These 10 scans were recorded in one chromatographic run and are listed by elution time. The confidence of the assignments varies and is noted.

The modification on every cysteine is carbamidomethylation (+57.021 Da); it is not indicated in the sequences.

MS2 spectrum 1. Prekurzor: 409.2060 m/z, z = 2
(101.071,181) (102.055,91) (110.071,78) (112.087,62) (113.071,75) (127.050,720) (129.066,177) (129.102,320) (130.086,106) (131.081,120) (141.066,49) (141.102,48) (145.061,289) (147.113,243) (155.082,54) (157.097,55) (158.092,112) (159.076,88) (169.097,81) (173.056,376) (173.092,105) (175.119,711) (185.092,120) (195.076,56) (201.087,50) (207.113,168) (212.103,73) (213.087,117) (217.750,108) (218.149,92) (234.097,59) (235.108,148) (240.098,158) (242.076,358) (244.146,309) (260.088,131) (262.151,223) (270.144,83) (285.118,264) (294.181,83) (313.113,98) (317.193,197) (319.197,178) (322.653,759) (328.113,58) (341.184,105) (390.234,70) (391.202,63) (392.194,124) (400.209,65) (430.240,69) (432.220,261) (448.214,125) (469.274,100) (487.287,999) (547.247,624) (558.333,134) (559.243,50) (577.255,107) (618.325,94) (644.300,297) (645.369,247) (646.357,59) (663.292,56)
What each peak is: y1+ at 147.113, y2+ at 218.149, y3+ at 319.197, y4+ at 390.234, y5+ at 487.287, y5++ at 244.146, b2+ at 173.056, b3+ at 260.088, y1-H2O+ at 129.102, y1-NH3+ at 130.086, y5-H2O+ at 469.274, b3-H2O+ at 242.076, b4-H2O+ at 313.113, a2+ at 145.061, internal PAT at 270.144, internal APAT at 341.184
Peptide call: GDSAPATAK - 0.99
Matched intensity: 33%; Neutral mass: 816.397 Da

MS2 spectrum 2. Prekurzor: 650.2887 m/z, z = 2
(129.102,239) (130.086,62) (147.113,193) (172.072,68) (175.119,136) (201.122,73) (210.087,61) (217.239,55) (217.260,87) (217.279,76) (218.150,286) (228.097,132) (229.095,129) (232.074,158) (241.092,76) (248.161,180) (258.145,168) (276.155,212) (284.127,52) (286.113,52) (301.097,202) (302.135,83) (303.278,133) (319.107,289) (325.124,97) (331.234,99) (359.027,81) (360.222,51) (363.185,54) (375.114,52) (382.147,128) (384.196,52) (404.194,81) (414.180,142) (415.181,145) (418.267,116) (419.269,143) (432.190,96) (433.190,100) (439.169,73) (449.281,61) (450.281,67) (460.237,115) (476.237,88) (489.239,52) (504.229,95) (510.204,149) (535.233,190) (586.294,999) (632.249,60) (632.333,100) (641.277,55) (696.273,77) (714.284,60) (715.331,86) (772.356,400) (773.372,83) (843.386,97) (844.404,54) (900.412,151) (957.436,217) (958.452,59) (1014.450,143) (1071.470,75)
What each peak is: y1+ at 175.119, y5+ at 489.239, y6+ at 586.294, y7+ at 715.331, y8+ at 772.356, y9+ at 843.386, y10+ at 900.412, y11+ at 957.436, y12+ at 1014.450, y13+ at 1071.470, b3+ at 172.072, b4+ at 229.095, b5+ at 286.113, b11+ at 714.284, b6-H2O+ at 325.124, b7-H2O+ at 382.147, b8-H2O+ at 439.169, b9-H2O+ at 510.204, b11-H2O+ at 696.273, precursor-H2O++ at 641.277
Peptide call: GGGGGGGGAGEPGGAER - 0.99
Matched intensity: 39%; Neutral mass: 1298.563 Da

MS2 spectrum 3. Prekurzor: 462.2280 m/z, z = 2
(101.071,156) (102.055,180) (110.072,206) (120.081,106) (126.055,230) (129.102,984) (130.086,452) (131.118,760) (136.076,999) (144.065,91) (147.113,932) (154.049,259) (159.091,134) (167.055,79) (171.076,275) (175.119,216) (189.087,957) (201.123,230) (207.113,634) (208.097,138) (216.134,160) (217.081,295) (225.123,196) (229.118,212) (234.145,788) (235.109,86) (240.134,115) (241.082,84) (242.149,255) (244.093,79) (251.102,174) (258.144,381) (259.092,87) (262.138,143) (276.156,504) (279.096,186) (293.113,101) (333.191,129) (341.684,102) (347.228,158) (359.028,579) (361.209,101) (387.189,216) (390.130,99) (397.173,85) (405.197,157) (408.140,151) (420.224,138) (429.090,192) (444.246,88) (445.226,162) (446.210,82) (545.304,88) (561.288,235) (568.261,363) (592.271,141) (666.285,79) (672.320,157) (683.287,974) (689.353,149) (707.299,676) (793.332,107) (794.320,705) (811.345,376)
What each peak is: y1+ at 147.113, y2+ at 262.138, y3+ at 361.209, y5+ at 561.288, y6+ at 689.353, b2+ at 235.109, y1-H2O+ at 129.102, y1-NH3+ at 130.086, y6-NH3+ at 672.320, a2+ at 207.113, immonium Q at 101.071, immonium E at 102.055, immonium Y at 136.076
Peptide call: AYQAEVDK - 0.99
Matched intensity: 28%; Neutral mass: 922.441 Da
Apparently also in the isolation window: LQDYEEK [z=2] - b2+ at 242.149, y2+ at 276.156, y3+ at 405.197, y4+ at 568.261, y5+ at 683.287, y6+ at 811.345

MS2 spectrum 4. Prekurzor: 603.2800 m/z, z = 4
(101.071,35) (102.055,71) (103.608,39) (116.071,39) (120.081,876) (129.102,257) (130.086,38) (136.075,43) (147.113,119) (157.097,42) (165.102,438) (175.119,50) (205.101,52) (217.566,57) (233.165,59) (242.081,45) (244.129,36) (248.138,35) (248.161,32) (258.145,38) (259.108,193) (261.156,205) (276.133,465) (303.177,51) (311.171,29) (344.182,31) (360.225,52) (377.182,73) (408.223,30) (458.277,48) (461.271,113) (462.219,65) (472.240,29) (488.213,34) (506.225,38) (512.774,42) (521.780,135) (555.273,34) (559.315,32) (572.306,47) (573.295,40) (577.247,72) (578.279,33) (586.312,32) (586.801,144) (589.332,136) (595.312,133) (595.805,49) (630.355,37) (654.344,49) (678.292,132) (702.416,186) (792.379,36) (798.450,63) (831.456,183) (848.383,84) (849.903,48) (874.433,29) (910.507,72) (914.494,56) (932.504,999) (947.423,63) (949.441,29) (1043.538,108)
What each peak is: y1+ at 147.113, y4+ at 462.219, y5+ at 577.247, y6+ at 678.292, y9+ at 949.441, b16+++ at 578.279, y1-H2O+ at 129.102, y1-NH3+ at 130.086, y2-H2O+ at 258.145, a2+ at 205.101, immonium Q at 101.071, immonium E at 102.055
Peptide call: TMKDQALKDDDAETGLTDGEEK - 0.60
Neutral mass: 2409.091 Da

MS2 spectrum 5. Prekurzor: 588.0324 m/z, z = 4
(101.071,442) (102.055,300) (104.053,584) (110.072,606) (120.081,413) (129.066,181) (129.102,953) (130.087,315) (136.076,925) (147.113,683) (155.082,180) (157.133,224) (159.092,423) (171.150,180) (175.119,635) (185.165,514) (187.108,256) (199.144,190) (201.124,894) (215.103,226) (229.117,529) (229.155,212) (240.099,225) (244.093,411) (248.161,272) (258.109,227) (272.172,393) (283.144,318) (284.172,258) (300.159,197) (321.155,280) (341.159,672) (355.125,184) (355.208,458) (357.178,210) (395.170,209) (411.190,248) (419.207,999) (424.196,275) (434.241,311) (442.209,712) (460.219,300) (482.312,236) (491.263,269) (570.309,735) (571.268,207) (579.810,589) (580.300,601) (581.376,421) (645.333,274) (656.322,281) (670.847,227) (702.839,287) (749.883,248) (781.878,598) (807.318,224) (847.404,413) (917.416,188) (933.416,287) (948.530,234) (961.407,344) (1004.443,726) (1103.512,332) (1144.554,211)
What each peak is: y1+ at 175.119, y3+ at 419.207, y11++ at 645.333, y12++ at 702.839, y14++ at 781.878, y15++ at 847.404, b2+ at 229.117, b3+ at 357.178, b6+ at 656.322, y3-CH4SO+ at 355.208, y12-CH4SO++ at 670.847, y14-CH4SO++ at 749.883, a2+ at 201.124, internal AEG-H2O at 240.099, internal AEG at 258.109, immonium Q at 101.071, immonium E at 102.055, immonium M at 104.053
Peptide call: VEQDLAMGTDAEGEKIKDPM(ox)R - 0.90
Matched intensity: 31%; Neutral mass: 2348.100 Da

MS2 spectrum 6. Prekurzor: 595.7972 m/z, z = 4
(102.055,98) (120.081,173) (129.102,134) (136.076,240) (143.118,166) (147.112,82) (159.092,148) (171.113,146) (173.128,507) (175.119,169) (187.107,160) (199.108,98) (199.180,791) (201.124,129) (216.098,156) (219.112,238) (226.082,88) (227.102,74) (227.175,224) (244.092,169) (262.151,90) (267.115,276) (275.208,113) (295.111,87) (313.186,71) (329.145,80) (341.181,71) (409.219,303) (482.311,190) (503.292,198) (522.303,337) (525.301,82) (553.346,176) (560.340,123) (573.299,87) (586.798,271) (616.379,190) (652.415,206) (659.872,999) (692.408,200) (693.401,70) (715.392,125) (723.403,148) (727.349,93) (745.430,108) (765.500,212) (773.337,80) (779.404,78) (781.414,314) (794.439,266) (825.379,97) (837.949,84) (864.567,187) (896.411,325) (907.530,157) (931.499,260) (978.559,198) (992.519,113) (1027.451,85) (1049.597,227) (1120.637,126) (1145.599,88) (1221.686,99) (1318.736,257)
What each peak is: y1+ at 175.119, y2+ at 262.151, y3+ at 409.219, y4+ at 522.303, y6+ at 692.408, y19+++ at 727.349, b2+ at 201.124, a2+ at 173.128, immonium E at 102.055, immonium F at 120.081
Peptide call: SLPELDRDKSDSDTEGLLFSR - 0.90
Matched intensity: 18%; Neutral mass: 2379.160 Da

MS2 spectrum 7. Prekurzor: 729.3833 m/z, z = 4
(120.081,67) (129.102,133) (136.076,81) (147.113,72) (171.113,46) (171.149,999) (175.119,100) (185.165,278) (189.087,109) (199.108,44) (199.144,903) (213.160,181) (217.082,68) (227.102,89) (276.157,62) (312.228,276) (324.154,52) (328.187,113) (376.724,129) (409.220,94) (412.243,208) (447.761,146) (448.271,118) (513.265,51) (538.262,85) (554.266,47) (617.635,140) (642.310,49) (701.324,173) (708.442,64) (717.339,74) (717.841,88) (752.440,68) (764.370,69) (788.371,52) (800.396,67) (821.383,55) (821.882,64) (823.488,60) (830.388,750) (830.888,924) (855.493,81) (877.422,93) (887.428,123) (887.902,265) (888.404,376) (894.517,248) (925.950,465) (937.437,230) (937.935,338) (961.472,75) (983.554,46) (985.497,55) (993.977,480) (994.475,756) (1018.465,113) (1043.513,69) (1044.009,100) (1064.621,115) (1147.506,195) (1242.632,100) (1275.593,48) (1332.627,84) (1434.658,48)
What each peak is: y1+ at 147.113, y2+ at 276.157, y13++ at 764.370, y15++ at 877.422, y16++ at 925.950, y16+++ at 617.635, y17++ at 961.472, b8+ at 752.440, b8++ at 376.724, b9++ at 412.243, b10+ at 894.517, b10++ at 447.761, b12+ at 1064.621, y1-H2O+ at 129.102
Peptide call: VRPGSALAAAVAPPEPAEPVRDVSWDEK - 0.90
Matched intensity: 17%; Neutral mass: 2913.504 Da
Apparently also in the isolation window: VVIVDPETGKEMSVYEAYR [z=3] - y1+ at 175.119, b2+ at 199.144, b3+ at 312.228, y3+ at 409.220, y4+ at 538.262, y5+ at 701.324, y6+ at 800.396, y7+ at 887.428, y8+ at 1018.465, y9+ at 1147.506, y11+ at 1332.627

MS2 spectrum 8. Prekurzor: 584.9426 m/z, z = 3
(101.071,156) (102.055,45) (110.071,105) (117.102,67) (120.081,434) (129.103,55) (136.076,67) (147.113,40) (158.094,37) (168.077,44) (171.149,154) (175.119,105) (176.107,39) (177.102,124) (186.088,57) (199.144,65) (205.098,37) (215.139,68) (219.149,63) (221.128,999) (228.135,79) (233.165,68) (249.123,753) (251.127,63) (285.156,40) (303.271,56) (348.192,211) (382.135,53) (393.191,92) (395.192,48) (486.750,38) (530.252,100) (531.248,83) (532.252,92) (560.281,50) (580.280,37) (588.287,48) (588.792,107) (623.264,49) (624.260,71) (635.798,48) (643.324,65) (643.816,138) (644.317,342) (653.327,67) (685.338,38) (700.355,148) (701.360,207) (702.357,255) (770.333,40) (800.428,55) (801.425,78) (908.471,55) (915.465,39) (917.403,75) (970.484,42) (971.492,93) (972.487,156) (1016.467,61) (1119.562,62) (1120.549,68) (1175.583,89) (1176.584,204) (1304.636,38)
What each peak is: y1+ at 147.113, y5+ at 623.264, y6+ at 770.333, y7+ at 917.403, y8+ at 1016.467, b5+ at 624.260, y1-H2O+ at 129.103, a2+ at 215.139, immonium Q at 101.071, immonium E at 102.055, immonium H at 110.071, immonium F at 120.081
Peptide call: LEDEHLVFFCQMGK - 0.90
Matched intensity: 16%; Neutral mass: 1751.806 Da

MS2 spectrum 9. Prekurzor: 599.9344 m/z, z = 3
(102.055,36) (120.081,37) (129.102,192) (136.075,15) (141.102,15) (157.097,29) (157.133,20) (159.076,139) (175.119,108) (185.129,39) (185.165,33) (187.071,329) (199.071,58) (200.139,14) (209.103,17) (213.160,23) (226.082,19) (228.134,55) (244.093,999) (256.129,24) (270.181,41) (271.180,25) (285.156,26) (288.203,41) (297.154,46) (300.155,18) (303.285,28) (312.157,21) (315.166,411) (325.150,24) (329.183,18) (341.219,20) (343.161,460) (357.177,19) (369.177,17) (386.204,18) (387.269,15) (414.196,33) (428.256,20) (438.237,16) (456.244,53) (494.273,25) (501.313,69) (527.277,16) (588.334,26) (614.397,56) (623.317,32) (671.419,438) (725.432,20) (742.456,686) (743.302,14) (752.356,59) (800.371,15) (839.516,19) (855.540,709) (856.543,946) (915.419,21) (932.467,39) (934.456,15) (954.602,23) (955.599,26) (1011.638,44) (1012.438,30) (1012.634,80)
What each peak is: y1+ at 175.119, y5+ at 800.371, y7+ at 1012.438, immonium E at 102.055, immonium F at 120.081, immonium Y at 136.075
Peptide call: CEASAVPAPDFEWYR - 0.50
Neutral mass: 1796.781 Da
Apparently also in the isolation window: DAGVIAGLNVLR [z=2] - b2+ at 187.071, b3+ at 244.093, y2+ at 288.203, b4+ at 343.161, y3+ at 387.269, b5+ at 456.244, y4+ at 501.313, y5+ at 614.397, y6+ at 671.419, y7+ at 742.456, y8+ at 855.540, y10+ at 1011.638

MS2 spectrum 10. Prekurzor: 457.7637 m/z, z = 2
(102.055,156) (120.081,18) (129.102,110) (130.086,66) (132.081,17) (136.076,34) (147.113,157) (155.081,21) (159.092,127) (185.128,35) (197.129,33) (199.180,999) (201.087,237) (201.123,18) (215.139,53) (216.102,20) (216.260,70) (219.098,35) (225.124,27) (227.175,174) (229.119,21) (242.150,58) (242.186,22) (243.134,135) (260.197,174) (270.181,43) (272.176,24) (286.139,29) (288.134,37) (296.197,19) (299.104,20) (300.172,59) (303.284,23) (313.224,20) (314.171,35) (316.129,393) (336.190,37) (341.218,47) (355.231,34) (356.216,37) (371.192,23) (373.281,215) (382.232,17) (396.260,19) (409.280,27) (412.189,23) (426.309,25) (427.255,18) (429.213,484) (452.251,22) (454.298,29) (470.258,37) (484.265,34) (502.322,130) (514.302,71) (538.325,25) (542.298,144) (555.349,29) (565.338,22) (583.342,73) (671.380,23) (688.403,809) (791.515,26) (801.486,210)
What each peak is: y2+ at 219.098, b3+ at 270.181, b4+ at 341.218, b5+ at 454.298, b6+ at 583.342, y2-H2O+ at 201.087, y3-H2O+ at 314.171, b6-H2O+ at 565.338, a2+ at 129.102, a3+ at 242.186, a4+ at 313.224, a5+ at 426.309, a6+ at 555.349, immonium E at 102.055
Peptide call: VGLALELEA - 0.90
Matched intensity: 14%; Neutral mass: 913.513 Da

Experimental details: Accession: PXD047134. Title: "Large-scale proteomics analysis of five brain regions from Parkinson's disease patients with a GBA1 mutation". Sample: Homo sapiens. Conditions of this sample: material: brain tissue; clinical group: idiopathic Parkinson's disease. Protein digestion was performed with trypsin. Spectra from Q Exactive HF, fragmentation method HCD.